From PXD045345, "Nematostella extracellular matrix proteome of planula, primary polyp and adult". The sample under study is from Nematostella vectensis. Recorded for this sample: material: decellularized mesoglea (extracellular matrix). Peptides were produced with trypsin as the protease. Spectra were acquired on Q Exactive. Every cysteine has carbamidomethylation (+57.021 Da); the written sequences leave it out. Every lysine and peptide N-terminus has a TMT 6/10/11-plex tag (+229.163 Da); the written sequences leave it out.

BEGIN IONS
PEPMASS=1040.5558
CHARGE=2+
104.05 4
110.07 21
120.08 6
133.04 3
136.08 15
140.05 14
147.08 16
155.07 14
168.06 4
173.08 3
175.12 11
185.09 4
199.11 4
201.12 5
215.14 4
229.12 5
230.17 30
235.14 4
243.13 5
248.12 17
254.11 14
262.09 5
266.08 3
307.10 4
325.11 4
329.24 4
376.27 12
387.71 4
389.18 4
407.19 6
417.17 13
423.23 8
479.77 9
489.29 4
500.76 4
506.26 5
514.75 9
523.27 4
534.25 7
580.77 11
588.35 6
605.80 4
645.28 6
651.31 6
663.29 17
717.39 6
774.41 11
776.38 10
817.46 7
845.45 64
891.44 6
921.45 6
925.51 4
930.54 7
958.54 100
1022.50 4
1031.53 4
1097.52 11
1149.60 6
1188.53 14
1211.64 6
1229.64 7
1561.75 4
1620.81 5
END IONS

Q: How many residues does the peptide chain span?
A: A total of 18 residues.

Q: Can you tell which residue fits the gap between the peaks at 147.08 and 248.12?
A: gap=101.04; residue=threonine (T); residue mass=101.05

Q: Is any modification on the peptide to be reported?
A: Nope.

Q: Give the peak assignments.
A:
y1	147.08
y2	248.12
b3	489.29
b4	588.35
b5	717.39
b6	774.41
b7	845.45
b8	958.54
b11	1229.64
y8-NH3	921.45
b11-H2O	1211.64
a7	817.46
a8	930.54
p-H2O 2+	1031.53
internal-PS	185.09
internal-TV	201.12
internal-EI-CO	215.14
internal-VE	229.12
internal-EI	243.13
internal-PSSYV	534.25
internal-PSSYVE	663.29
imm(Y)	136.08
intact tag	230.17

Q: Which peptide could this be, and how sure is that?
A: TGTVEGAIPSSYVEIVTQ
Conf.: confident

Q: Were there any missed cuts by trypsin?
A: No missed cleavages.

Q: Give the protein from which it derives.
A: SH3 domain-containing protein (NEMVEDRAFT_v1g212999, A7SIY9), residues 176 to 193.

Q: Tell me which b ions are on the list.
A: b3, b4, b5, b6, b7, b8 and b11.

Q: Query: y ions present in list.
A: y1 and y2.